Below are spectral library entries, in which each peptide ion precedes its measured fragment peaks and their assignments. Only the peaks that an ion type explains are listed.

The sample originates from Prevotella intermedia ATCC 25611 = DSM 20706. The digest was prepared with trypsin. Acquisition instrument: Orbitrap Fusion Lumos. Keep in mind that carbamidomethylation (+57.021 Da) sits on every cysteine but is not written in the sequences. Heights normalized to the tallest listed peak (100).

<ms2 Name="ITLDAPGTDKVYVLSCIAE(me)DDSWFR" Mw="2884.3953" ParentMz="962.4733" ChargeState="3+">
<mz>120.080 136.075 175.119 187.144 197.128 215.139 300.155 330.166 361.156 371.156 401.203 443.249 499.253 595.299 598.317 710.325 825.353 968.410 1039.447 1152.535 1186.557 1312.564 1399.592 1512.681</mz>
<height>12.1 28.2 23.4 33.3 18.4 31.1 12.6 31.2 15.3 22.2 33.6 16.2 15.0 65.1 20.8 55.0 34.1 55.7 100.0 30.4 19.3 38.9 57.7 43.9</height>
<ann>"Imm-F" "Imm-Y" "y1" "a2" "b2-18" "b2" "internal LDA" "internal TLD" "internal LSC" "internal PGTD" "internal TLDA" "b4" "internal PGTDK" "y4" "internal PGTDKV" "y5" "y6" "y7" "y8" "y9" "y20^2" "y10" "y11" "y12"</ann>
</ms2>
Confidence: fairly confident

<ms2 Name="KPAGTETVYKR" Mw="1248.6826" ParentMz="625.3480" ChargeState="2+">
<mz>101.107 136.076 141.102 169.097 175.119 208.145 209.128 226.119 226.155 279.182 292.166 297.193 327.166 354.214 456.209 466.278 477.256 512.775 552.296 561.302 565.346 584.304 616.344 616.840 666.394 784.416 795.436 896.484 947.482 953.505 1024.542 1075.578 1103.580 1104.574 1121.595</mz>
<height>6.0 6.9 5.7 6.7 24.3 3.6 3.8 3.5 14.6 10.1 2.5 5.7 2.5 2.4 2.2 5.0 5.0 7.3 9.6 100.0 2.6 3.7 73.7 82.1 12.2 3.0 9.9 8.2 6.0 37.8 56.3 8.1 2.7 4.5 85.4</height>
<ann>"a1" "Imm-Y" "internal PA-28" "internal PA" "y1" "b2-18" "b2-17" "internal PAG" "b2" "b3-18" "internal YK" "b3" "internal PAGT" "b4" "internal PAGTE" "y3" "y8^2" "y9^2" "y10-18^2" "y10^2" "y4" "b6" "p-18^2" "p-17^2" "y5" "b8" "y6" "y7" "b9" "y8" "y9" "b10" "y10-18" "y10-17" "y10"</ann>
</ms2>
Confidence: confident

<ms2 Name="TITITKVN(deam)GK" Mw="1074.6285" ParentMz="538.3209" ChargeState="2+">
<mz>84.081 86.097 101.108 129.103 130.087 147.113 186.124 187.145 204.135 215.140 230.151 298.178 316.189 319.163 418.234 422.252 431.259 444.284 487.800 529.321 546.328 629.363 647.377 760.461 843.500 861.510 872.513</mz>
<height>8.2 15.4 2.0 25.2 5.8 13.9 1.9 100.0 10.4 29.0 5.6 4.4 10.9 10.0 5.0 2.2 21.2 2.7 3.2 6.6 5.5 2.5 23.6 12.7 7.9 65.6 2.2</height>
<ann>"Imm-K-17" "Imm-L/I" "Imm-K" "y1-18" "y1-17" "y1" "y2-18" "a2" "y2" "b2" "internal TK" "b3-18" "b3" "y3" "y4" "y8-18^2" "y8^2" "internal TITK" "y9^2" "p-18^2" "y5" "y6-18" "y6" "y7" "y8-18" "y8" "b8"</ann>
</ms2>
Confidence: confident